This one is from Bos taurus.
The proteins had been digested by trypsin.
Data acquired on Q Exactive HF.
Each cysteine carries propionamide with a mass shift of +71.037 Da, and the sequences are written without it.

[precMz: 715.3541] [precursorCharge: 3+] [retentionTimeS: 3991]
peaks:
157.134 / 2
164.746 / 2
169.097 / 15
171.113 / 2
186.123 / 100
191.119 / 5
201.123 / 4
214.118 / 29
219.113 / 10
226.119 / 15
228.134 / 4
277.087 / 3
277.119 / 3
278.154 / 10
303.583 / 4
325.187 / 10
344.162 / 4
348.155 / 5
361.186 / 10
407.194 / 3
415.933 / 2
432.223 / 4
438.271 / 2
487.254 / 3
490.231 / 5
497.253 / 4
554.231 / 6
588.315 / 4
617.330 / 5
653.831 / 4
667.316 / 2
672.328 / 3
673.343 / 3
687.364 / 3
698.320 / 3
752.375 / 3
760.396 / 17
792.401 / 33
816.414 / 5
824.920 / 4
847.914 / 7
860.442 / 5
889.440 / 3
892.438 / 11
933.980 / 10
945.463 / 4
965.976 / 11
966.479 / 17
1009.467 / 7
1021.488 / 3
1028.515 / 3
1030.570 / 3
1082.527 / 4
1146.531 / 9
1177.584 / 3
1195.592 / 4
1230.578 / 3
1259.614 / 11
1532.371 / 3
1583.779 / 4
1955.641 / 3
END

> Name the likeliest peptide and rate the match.
NVFAEPQVLHNDLIM(+15.99)EMK (confidence 98%)

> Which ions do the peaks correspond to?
{"186.123": "a2", "191.119": "int. FA-CO", "214.118": "b2", "219.113": "int. FA", "226.119": "int. PQ", "228.134": "int. QV", "277.087": "int. M(+15.99)E", "278.154": "y2", "325.187": "int. PQV", "344.162": "b3-NH3", "348.155": "int. FAE", "361.186": "b3", "407.194": "y3", "432.223": "b4", "438.271": "int. PQVL", "490.231": "y4-CH4SO", "554.231": "y4", "667.316": "y5", "760.396": "y13-CH4SO²⁺", "792.401": "y13²⁺", "847.914": "y14-H2O²⁺", "860.442": "y15-CH4SO²⁺", "892.438": "y15²⁺", "933.980": "y16-CH4SO²⁺", "965.976": "y16²⁺", "966.479": "y16²⁺ isotope", "1009.467": "y8", "1082.527": "y9-CH4SO", "1146.531": "y9", "1259.614": "y10", "1583.779": "y13"}

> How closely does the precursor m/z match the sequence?
The theoretical value, m/z 715.3553, yields a relative error of -1.7 ppm.

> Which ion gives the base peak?
The ion at m/z 186.123 is a2, corresponding to the first 2 residues (NV), charge 1+, minus CO.

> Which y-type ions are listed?
y2, y3, y4, y5, y8, y9, y10, y13, y15 and y16.

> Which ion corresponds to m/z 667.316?
That peak, m/z 667.316, is y5: the last 5 residues (IMEMK), charge 1+.